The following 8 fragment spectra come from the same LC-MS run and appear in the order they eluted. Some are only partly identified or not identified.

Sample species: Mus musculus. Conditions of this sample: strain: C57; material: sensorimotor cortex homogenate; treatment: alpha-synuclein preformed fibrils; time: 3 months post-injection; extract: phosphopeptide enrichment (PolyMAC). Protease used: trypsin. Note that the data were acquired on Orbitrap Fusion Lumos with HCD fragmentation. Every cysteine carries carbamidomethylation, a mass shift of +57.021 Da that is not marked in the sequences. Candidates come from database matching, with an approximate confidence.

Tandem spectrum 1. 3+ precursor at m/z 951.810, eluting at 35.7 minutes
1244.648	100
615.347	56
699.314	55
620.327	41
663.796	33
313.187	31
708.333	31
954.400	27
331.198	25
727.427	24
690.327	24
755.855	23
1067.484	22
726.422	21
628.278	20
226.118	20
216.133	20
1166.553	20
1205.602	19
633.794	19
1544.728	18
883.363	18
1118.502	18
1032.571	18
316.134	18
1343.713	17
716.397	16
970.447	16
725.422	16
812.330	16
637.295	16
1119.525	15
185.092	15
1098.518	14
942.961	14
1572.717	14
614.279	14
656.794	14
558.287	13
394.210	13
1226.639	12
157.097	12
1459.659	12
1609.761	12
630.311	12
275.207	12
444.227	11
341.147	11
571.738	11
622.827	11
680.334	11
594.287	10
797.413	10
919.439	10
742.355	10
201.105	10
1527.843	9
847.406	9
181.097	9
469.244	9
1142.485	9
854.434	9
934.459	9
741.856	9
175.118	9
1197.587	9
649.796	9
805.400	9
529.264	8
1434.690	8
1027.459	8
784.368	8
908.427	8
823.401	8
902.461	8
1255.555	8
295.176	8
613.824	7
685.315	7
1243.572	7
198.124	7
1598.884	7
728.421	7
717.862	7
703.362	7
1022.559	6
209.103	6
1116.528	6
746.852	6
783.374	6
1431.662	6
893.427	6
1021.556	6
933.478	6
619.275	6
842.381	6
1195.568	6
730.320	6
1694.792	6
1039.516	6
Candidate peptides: {"MPSKPGEDFEHAALVPDTSKTPQDKK": "99%"}
Chemical formula: C124H197N33O42S
Share of listed intensity explained: 41%
Cleavages seen: 13 of 25
Peak identities:
201.105  a2
275.207  y2
295.176  internal-PSK-18
313.187  internal-PSK
316.134  b3
341.147  internal-PQD
444.227  b4
469.244  internal-PQDK
529.264  internal-PDTSK
613.824  y11-18(2+)
615.347  y5
619.275  b11-18(2+)
622.827  y11(2+)
628.278  b11(2+)
630.311  internal-PDTSKT
663.796  b12(2+)
699.314  b13(2+)
716.397  y6
746.852  b14-18(2+)
755.855  b14(2+)
805.400  b15(2+)
842.381  b8
1032.571  y9
1118.502  b10
1205.602  y22(2+)
1226.639  y11-18
1244.648  y11
1255.555  b11
1343.713  y12
1527.843  y14
1598.884  y15
1609.761  b15

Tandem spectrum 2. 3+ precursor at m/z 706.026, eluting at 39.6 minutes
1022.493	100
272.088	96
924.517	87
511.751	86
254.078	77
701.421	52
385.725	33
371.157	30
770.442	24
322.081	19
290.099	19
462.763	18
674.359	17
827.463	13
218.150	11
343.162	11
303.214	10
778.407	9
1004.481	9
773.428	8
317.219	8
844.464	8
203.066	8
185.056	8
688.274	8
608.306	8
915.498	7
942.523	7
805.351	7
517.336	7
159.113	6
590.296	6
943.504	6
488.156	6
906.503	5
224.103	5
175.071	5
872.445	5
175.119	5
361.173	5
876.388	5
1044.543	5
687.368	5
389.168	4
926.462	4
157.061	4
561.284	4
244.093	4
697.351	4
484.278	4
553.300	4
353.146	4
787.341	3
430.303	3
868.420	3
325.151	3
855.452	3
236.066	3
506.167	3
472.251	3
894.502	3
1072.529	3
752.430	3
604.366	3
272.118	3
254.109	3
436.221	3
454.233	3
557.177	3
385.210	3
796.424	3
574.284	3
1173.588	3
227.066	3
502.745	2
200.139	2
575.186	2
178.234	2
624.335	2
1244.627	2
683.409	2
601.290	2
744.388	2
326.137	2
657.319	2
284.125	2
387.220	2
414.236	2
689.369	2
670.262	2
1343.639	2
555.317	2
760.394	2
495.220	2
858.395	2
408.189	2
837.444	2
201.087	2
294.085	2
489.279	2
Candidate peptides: {"KSGETALGQAEEAAVGQADKR": "90%"}
Chemical formula: C86H146N28O34
Share of listed intensity explained: 10%
Cleavages seen: 13 of 20
Peak identities:
175.119  y1
303.214  y2
387.220  y7(2+)
472.251  b10(2+)
489.279  y4
574.284  b6
601.290  b12(2+)
674.359  y6
687.368  b7
744.388  b8
773.428  y7
844.464  y8
872.445  b9
915.498  y9
926.462  b10-17
1044.543  y10
1072.529  b11
1173.588  y11
1244.627  y12
1343.639  b14

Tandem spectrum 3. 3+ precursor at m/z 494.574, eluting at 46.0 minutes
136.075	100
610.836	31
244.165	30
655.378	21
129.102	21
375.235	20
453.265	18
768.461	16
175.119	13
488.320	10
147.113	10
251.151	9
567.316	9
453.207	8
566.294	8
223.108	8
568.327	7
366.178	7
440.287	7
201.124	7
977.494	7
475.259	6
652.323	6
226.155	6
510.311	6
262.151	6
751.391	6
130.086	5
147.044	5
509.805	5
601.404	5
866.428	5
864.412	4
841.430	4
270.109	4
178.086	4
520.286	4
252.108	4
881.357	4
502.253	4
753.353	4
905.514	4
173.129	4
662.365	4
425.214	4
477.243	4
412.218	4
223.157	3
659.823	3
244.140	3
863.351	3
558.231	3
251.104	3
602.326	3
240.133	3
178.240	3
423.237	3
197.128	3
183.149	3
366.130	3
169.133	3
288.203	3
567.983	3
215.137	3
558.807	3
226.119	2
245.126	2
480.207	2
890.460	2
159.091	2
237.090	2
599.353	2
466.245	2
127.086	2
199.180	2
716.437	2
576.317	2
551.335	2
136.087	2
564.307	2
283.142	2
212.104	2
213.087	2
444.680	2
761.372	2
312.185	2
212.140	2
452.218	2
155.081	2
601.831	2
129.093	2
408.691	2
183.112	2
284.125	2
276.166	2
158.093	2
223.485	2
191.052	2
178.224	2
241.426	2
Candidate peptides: {"YSDLHISQT[Phospho]LPK": "90%", "YSDLHIS[Phospho]QTLPK": "5%"}
Chemical formula: C63H101N16O23P
Share of listed intensity explained: 58%
Cleavages seen: 7 of 11
Peak identities (first sequence):
129.102  y1-18
130.086  y1-17
136.075  immonium Y
147.113  y1
173.129  internal-IS-28
183.112  internal-IS-18
201.124  internal-IS
223.108  a2
223.157  internal-LH-28
226.155  y2-18
244.165  y2
251.104  b2
251.151  internal-LH
366.130  b3
366.178  internal-DLH
425.214  y7-17(2+)
440.287  y4-98
453.207  internal-SDLH
453.265  y8-98(2+)
502.253  y8(2+)
509.805  y9-98(2+)
510.311  y9-98(2+) iso1
567.316  y10-98(2+)
610.836  y11-98(2+)
655.378  y6-98
659.823  y11(2+)
753.353  y6
768.461  y7-98
905.514  y8-98
Likely co-fragmented peptide: EKEESYDLILSR/3 at m/z 494.59, with y1 175.119, y2 262.151, y3 375.235, y4 488.320, y5 601.404, b7 881.357

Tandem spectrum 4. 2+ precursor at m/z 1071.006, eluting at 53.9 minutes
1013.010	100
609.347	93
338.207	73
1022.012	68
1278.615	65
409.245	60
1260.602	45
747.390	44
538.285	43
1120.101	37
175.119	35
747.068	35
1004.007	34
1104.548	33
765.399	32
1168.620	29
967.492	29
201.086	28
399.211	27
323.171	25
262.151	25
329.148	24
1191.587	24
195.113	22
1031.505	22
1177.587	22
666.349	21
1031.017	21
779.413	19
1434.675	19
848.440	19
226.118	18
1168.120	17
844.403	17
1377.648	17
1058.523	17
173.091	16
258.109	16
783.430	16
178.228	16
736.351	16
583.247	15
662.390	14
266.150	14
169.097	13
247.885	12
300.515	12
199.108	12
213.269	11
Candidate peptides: {"[Gln->pyro-Glu]-QLLAEQVSSHTTSS[Phospho]PLHSR": "70%", "[Gln->pyro-Glu]-QLLAEQVSSHTT[Phospho]SSPLHSR": "15%", "[Gln->pyro-Glu]-QLLAEQVSSHTTS[Phospho]SPLHSR": "5%"}
Peak identities (first sequence):
173.091  internal-AE-28
175.119  y1
201.086  internal-AE
258.109  internal-EQ
262.151  y2
329.148  internal-AEQ
338.207  b3
399.211  y3
409.245  b4
538.285  b5
609.347  y5
666.349  b6
747.390  b7-18
967.492  y9-98
1022.012  precursor-98(2+)
1058.523  b10-18
1104.548  y10-98
1177.587  b11
1191.587  y11-98
1260.602  b12-18
1278.615  b12
1434.675  b14-98

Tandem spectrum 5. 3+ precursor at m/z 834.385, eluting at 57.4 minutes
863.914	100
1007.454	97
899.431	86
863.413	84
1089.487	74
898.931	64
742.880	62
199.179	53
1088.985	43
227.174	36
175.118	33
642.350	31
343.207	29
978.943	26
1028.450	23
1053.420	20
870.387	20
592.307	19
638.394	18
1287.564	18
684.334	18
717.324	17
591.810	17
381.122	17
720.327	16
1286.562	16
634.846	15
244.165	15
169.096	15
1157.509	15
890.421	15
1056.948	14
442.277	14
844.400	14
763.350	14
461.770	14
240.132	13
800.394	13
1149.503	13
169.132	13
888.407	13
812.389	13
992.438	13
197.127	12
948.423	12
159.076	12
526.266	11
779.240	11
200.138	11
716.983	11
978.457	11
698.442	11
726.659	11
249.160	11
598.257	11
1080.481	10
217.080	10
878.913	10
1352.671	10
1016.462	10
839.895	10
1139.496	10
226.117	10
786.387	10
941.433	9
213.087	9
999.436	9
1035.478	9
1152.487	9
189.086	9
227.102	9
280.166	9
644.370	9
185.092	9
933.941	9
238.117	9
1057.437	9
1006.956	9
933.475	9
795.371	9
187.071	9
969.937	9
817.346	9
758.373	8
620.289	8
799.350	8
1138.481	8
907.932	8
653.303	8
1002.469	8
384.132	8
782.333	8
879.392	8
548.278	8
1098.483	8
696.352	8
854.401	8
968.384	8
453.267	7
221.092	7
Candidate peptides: {"LLYGCAGS[Phospho]DSECSAVGRPVPLGR": "99%"}
Chemical formula: C101H166N31O37PS2
Share of listed intensity explained: 46%
Cleavages seen: 7 of 22
Peak identities:
175.118  y1
199.179  a2
227.174  b2
381.122  internal-YGC
442.277  y4
634.846  y12(2+)
638.394  y6
742.880  y14(2+)
800.394  y15(2+)
863.413  y17-98(2+)
863.914  y17-98(2+) iso1
898.931  y18-98(2+)
899.431  y18-98(2+) iso1
978.943  y19-98(2+)
1007.454  y20-98(2+)
1088.985  y21-98(2+)
1089.487  y21-98(2+) iso1

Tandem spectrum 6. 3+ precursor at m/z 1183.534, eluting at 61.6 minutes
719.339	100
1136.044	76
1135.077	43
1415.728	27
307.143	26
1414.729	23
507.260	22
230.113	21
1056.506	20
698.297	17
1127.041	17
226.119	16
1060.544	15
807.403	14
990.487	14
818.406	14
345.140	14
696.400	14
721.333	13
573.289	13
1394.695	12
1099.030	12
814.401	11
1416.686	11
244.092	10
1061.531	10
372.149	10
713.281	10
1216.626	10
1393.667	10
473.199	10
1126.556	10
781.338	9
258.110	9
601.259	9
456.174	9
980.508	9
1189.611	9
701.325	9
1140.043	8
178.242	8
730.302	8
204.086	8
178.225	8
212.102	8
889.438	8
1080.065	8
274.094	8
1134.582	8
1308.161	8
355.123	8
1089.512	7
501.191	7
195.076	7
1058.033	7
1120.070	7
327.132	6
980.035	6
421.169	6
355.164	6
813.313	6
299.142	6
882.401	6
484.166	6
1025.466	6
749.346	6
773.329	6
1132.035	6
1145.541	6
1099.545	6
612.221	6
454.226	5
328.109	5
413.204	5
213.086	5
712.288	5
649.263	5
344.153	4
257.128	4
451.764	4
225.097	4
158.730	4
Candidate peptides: {"TQDQQEYYVTT[Phospho]PGAEVEDPQKATAVPDSLCK": "40%", "TQDQQEYY[Phospho]VTTPGAEVEDPQKATAVPDSLCK": "30%", "TQDQQEY[Phospho]YVTTPGAEVEDPQKATAVPDSLCK": "10%", "TQDQQEYYVT[Phospho]TPGAEVEDPQKATAVPDSLCK": "10%"}
Peak identities (first sequence):
212.102  b2-18
213.086  b2-17
226.119  internal-PGA
230.113  b2
258.110  internal-GAE
307.143  y2
327.132  b3-18
328.109  b3-17
345.140  b3
372.149  internal-QDQ
413.204  internal-PDSL
421.169  internal-QEY
454.226  internal-PGAEV
456.174  b4-17
473.199  b4
501.191  internal-DQQE
507.260  y4
601.259  b5
701.325  y6-18
712.288  b6-18
713.281  b6-17
719.339  y6
730.302  b6
818.406  y7
889.438  y8
990.487  y9
1056.506  y20(2+)
1061.531  y10
1189.611  y11
1414.729  y13
1415.728  y13 iso1

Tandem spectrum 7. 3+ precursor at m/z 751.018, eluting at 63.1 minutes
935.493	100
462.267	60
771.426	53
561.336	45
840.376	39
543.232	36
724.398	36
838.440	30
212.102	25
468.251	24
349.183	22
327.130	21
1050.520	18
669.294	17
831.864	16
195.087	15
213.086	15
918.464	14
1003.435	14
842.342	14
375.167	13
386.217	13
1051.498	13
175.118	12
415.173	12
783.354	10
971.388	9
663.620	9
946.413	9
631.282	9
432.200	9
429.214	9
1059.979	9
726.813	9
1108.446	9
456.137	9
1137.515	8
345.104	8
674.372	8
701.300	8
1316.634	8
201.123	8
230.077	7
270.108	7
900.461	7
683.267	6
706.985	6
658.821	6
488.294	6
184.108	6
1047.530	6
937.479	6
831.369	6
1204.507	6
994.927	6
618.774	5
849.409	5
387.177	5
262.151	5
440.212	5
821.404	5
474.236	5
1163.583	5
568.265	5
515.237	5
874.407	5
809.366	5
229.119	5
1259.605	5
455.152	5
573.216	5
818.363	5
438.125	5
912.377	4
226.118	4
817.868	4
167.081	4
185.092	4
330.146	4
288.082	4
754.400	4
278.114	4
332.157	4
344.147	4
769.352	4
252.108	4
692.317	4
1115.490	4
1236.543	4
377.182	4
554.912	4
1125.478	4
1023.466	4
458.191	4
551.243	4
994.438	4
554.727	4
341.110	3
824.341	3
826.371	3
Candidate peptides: {"DKDENSFVGPDFEPWANKR": "90%"}
Chemical formula: C100H143N27O33
Share of listed intensity explained: 13%
Cleavages seen: 8 of 18
Peak identities:
175.118  y1
226.118  b2-18
386.217  y6(2+)
488.294  y4
658.821  y11(2+)
674.372  y5
754.400  y6-17
771.426  y6
900.461  y7
1047.530  y8
1059.979  y18-17(2+)
1204.507  b11
1259.605  y10
1316.634  y11
Likely co-fragmented peptide: HGGYQPSDEHKTDLNPDNLQGGDDLDPNYVLSSR/5 at m/z 751.55, with b2 195.087, b3 252.108, y2 262.151, y3 349.183, b4 415.173, y4 462.267, b5 543.232, y5 561.336, y6 724.398, y7 838.440, b8 842.342, y8 935.493, b9 971.388, y9 1050.520, b10 1108.446, b11 1236.543

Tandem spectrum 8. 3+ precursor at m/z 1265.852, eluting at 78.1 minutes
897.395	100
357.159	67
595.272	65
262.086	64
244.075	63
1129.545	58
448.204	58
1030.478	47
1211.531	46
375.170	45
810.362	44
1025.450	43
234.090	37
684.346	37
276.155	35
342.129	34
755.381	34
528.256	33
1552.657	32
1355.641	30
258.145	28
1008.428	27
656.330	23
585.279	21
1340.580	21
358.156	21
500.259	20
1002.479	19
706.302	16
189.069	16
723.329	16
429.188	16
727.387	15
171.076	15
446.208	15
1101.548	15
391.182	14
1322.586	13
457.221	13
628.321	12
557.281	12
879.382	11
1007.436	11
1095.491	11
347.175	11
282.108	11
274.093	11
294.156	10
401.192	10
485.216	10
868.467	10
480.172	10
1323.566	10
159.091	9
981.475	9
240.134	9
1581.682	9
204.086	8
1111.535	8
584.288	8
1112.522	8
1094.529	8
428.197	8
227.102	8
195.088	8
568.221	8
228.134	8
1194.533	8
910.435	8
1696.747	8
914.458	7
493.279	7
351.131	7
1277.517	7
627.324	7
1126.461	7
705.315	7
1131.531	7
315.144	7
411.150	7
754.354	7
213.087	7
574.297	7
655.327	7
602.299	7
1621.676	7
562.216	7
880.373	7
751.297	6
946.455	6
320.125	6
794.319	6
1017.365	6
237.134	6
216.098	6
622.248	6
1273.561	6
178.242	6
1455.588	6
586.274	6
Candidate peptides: {"CTIAGVAYGHVPEPEDYGCS[Phospho]PDEWQSSQFGDEK": "99%"}
Chemical formula: C160H228N41O61PS2
Share of listed intensity explained: 70%
Cleavages seen: 18 of 32
Peak identities:
159.091  immonium W
195.088  internal-GH
213.087  internal-PD
216.098  internal-QS
227.102  internal-PE
228.134  internal-AGV
234.090  a2
237.134  internal-HV
244.075  b2-18
258.145  y2-18
262.086  b2
276.155  y2
294.156  internal-GHV
315.144  internal-WQ
320.125  internal-FGD
342.129  internal-PED
347.175  a3
357.159  b3-18
375.170  b3
391.182  y3
428.197  b4-18
429.188  internal-AYGH
446.208  b4
448.204  y4
457.221  internal-YGHV
485.216  b5-18
562.216  internal-PEDYG
568.221  internal-PEPED
584.288  b6-18
595.272  y5
602.299  b6
655.327  b7-18
705.315  y6-18
706.302  y6-17
723.329  y6
810.362  y7
879.382  y8-18
880.373  y8-17
897.395  y8
1002.479  a10
1007.436  y9-18
1008.428  y9-17
1025.450  y9
1030.478  b10
1101.548  a11
1111.535  b11-18
1129.545  b11
1211.531  y10
1340.580  y11
1355.641  b13
1552.657  y13
1621.676  y14-98